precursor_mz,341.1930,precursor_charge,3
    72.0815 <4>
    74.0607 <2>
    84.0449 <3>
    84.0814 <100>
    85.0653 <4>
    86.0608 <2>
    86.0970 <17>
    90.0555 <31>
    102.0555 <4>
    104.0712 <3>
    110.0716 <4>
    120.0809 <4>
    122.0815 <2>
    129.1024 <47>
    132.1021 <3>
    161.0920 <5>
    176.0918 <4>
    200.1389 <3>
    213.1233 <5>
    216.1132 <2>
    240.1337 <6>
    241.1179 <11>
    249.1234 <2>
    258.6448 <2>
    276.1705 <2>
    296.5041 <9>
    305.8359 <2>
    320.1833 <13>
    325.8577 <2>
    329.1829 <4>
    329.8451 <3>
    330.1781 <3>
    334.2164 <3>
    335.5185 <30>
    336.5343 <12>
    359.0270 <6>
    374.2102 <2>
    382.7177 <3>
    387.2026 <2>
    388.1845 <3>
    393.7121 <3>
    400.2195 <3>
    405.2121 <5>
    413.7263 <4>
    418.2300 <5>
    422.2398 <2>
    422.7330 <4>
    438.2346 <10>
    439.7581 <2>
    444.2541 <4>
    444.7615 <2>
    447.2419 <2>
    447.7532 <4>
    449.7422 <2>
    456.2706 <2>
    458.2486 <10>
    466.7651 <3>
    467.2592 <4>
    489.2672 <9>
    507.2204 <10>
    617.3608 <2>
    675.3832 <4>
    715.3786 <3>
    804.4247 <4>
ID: KEFKAKEAA, high, 99%
PTMs: none
Chemical formula: C46H76N12O14
Calculated mass: 1020.5604 Da
Precursor mass error: -3.2 ppm
Cleavages seen: 7 of 8
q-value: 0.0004
Residues whose order the peaks leave open: K6-E7
Identified fragments:
    72.0815 <4> ?
    74.0607 <2> ?
    84.0449 <3> imm E-H2O
    84.0814 <100> imm K-NH3
    85.0653 <4> ?
    86.0608 <2> ?
    86.0970 <17> ?
    90.0555 <31> y1+
    102.0555 <4> imm E
    104.0712 <3> ?
    110.0716 <4> ?
    120.0809 <4> imm F
    122.0815 <2> ?
    129.1024 <47> ?
    132.1021 <3> ?
    161.0920 <5> y2+
    176.0918 <4> ?
    200.1389 <3> ?
    213.1233 <5> ?
    216.1132 <2> ?
    240.1337 <6> b2-H2O+
    241.1179 <11> b2-NH3+
    249.1234 <2> ?
    258.6448 <2> b4-NH3++
    276.1705 <2> ?
    296.5041 <9> ?
    305.8359 <2> ?
    320.1833 <13> ?
    325.8577 <2> ?
    329.1829 <4> internal AKE
    329.8451 <3> ?
    330.1781 <3> ?
    334.2164 <3> ?
    335.5185 <30> precursor-NH3+++
    336.5343 <12> ?
    359.0270 <6> ?
    374.2102 <2> y7-NH3++
    382.7177 <3> y7++
    387.2026 <2> b3-H2O+
    388.1845 <3> b3-NH3+
    393.7121 <3> ?
    400.2195 <3> y4-H2O+
    405.2121 <5> b3+
    413.7263 <4> ?
    418.2300 <5> y4+
    422.2398 <2> b7-H2O++
    422.7330 <4> b7-NH3++
    438.2346 <10> y8-H2O++
    439.7581 <2> ?
    444.2541 <4> ?
    444.7615 <2> ?
    447.2419 <2> y8++
    447.7532 <4> ?
    449.7422 <2> ?
    456.2706 <2> ?
    458.2486 <10> b8-NH3++
    466.7651 <3> b8++
    467.2592 <4> ?
    489.2672 <9> y5+
    507.2204 <10> ?
    617.3608 <2> y6+
    675.3832 <4> ?
    715.3786 <3> ?
    804.4247 <4> ?

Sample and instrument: The sample was prepared from Homo sapiens. Sample details: strain: HMy2.C1R transfected with HLA-B*40:02; material: B lymphoblastoid cells; extract: HLA class I-bound peptides (W6/32 immunoaffinity, acid elution). The peptides were not produced by a protease digestion step. MS2 spectra: HCD, acquired on Q Exactive.